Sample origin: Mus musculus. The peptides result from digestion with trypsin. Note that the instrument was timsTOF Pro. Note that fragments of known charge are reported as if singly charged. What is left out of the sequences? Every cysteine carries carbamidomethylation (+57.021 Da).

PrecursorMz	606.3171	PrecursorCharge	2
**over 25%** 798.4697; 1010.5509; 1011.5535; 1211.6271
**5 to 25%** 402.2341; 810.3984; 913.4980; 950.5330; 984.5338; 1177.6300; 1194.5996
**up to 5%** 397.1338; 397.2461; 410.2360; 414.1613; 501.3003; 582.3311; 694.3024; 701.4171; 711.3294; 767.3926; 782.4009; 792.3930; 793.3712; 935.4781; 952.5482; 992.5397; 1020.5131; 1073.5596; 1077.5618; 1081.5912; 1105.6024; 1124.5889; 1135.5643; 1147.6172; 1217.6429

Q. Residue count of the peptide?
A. 11 residues long.

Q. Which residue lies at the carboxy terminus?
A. Lysine, written K.

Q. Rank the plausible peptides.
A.
1. SNPDPK(lac)VPASK - strong, 90%

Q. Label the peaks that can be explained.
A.
397.13 b4-NH3
397.25 int. PK(lac)V
402.23 y4
414.16 b4
501.30 y5
694.30 b6-NH3
701.42 y6
711.33 b6
782.40 a7
792.39 b7-H2O
793.37 b7-NH3
798.47 y7
810.40 b7
913.50 y8
992.54 y9-H2O
1010.55 y9
1124.59 y10
1211.63 p

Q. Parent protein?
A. Medium-chain specific acyl-CoA dehydrogenase, mitochondrial (Acadm, P45952), residues 207 to 217.